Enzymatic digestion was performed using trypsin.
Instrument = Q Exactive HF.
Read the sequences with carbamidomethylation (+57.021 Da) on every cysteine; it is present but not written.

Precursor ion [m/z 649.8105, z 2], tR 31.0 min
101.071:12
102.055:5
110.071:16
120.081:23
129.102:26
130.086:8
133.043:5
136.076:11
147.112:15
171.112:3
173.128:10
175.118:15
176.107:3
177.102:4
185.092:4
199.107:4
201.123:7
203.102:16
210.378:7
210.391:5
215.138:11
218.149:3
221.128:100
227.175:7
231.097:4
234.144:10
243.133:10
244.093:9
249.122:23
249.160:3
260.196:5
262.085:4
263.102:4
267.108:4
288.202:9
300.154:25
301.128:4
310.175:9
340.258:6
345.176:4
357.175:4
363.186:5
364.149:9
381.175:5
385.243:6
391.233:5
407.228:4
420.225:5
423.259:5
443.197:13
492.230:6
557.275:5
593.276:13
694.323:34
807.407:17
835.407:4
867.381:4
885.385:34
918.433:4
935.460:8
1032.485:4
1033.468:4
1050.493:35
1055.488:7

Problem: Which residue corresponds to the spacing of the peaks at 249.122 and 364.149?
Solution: The two peaks differ by 115.027; this matches aspartate (D), residue mass 115.027.

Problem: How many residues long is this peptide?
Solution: Peptide length = 11 residues.

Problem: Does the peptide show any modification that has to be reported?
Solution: No reportable modification.

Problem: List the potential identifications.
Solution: TFDQLTTEESK
How sure: confident, 99%

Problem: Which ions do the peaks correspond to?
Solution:
imm Q	101.071
imm E	102.055
imm F	120.081
y1-H2O	129.102
y1-NH3	130.086
y1	147.112
int(TT-H2O)	185.092
int(TT)	203.102
int(LT)	215.138
a2	221.128
int(TE)	231.097
y2	234.144
int(DQ)	244.093
b2	249.122
int(FD)	263.102
y3-H2O	345.176
int(DQL)	357.175
y3	363.186
b3	364.149
y4	492.230
y5	593.276
y6	694.323
y7	807.407
y8	935.460
y9-H2O	1032.485
y9-NH3	1033.468
y9	1050.493

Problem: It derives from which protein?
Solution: Reticulocalbin-3 (LOC116296008, A0A6P8HWS6, Actinia tenebrosa), residues 63 to 73.

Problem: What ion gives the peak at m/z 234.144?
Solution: Ion y2 is the peak at m/z 234.144: the last 2 residues (SK), charge 1+.